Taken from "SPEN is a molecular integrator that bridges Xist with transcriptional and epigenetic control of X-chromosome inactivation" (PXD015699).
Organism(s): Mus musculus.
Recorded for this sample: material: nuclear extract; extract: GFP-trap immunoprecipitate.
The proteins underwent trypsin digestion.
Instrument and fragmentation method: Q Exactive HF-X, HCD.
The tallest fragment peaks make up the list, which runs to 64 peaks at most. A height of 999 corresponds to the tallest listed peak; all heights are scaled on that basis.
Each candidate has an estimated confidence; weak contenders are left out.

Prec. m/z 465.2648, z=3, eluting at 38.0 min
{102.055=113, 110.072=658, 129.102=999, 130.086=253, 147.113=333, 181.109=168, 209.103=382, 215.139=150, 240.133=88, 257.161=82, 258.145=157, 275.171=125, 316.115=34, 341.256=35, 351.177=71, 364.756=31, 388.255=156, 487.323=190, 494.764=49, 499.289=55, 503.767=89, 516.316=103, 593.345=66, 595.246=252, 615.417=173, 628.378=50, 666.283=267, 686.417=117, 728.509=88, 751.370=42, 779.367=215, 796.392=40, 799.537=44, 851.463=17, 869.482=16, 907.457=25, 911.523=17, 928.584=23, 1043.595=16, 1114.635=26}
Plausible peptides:
1. HAAADEALKVLQK (confidence 0.99)
Theoretical neutral mass: 1392.7725 Da; Intensity explained: 89%; Protein match: NF-kappa-B-repressing factor (Nkrf, Q8BY02); Residues: 399-411; Organism: Mus musculus; Neutral mass: 1392.773 Da
Marked peaks:
- y1, 147.113
- y2, 275.171
- y3, 388.255
- y4, 487.323
- y5, 615.417
- y6, 728.509
- y6²⁺, 364.756
- y7, 799.537
- y8, 928.584
- y10, 1114.635
- y11²⁺, 593.345
- b2, 209.103
- b4, 351.177
- b6, 595.246
- b7, 666.283
- b8, 779.367
- b9, 907.457
- b10²⁺, 503.767
- y1-H2O, 129.102
- y1-NH3, 130.086
- y2-H2O, 257.161
- y2-NH3, 258.145
- b10-H2O²⁺, 494.764
- a2, 181.109
- a8, 751.370
- internal ADE, 316.115
- internal LKV, 341.256
- Imm-E, 102.055
- Imm-H, 110.072